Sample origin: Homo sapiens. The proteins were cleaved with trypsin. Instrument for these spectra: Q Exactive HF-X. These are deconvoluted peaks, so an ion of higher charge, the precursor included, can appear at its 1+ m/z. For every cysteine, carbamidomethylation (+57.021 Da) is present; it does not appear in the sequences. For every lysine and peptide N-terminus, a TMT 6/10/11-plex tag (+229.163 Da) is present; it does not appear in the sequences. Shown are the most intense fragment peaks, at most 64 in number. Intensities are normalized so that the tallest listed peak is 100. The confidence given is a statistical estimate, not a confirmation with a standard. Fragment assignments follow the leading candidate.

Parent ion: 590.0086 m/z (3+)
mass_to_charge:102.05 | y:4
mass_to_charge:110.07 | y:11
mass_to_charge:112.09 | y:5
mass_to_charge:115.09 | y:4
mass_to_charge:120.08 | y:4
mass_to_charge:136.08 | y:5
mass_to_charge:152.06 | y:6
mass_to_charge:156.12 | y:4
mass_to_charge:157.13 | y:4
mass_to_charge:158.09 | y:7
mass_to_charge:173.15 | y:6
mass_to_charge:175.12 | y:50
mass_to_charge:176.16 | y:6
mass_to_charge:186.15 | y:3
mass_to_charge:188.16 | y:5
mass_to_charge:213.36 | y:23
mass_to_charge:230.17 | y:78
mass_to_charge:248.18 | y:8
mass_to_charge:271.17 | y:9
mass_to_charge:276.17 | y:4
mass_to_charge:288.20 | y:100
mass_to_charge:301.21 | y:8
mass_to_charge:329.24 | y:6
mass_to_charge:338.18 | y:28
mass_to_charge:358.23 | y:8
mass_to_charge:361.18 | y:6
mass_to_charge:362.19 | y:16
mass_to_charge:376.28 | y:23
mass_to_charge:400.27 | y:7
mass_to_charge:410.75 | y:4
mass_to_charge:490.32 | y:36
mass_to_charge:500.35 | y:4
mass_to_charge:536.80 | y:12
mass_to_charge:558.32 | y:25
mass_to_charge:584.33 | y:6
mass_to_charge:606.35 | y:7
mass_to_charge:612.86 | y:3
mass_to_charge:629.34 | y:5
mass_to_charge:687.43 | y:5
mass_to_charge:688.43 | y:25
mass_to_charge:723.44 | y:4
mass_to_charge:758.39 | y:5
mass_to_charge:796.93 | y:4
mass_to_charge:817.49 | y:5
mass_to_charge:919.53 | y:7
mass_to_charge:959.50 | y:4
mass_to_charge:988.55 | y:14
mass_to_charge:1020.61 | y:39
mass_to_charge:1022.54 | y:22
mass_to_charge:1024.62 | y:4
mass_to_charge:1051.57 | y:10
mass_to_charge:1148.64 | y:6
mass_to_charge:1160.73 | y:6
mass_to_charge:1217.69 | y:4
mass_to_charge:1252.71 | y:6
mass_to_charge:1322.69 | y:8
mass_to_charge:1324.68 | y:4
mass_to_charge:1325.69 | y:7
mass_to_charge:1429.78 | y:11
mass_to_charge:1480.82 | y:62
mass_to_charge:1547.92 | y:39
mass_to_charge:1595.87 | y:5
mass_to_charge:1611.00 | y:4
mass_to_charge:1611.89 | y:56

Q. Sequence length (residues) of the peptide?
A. The peptide is 11 residues long.

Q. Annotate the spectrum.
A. y(1) +R 175.12, y(2) +L 288.20, b(1) +Q 358.23, b(4) +AEA 629.34, b(5) +E 758.39, b(7) +HK 1252.71, b(9) +ID 1480.82, y(1)-17 158.09, y(2)-17 271.17, int HKID 723.44, imm. E 102.05, imm. H 110.07, imm. R-17 112.09, tag ion 230.17

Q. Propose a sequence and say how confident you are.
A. QAEAEHKIDLR
Conf.: very high, 99%

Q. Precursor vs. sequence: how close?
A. The error is -0.3 ppm, given a calculated m/z of 590.0088.

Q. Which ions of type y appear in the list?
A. y1 and y2.

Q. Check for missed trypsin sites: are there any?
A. Total missed: 1 (after K7).

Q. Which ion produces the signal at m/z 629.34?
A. The identity of the m/z 629.34 peak is b(4): the first 4 residues (QAEA), charge 1+.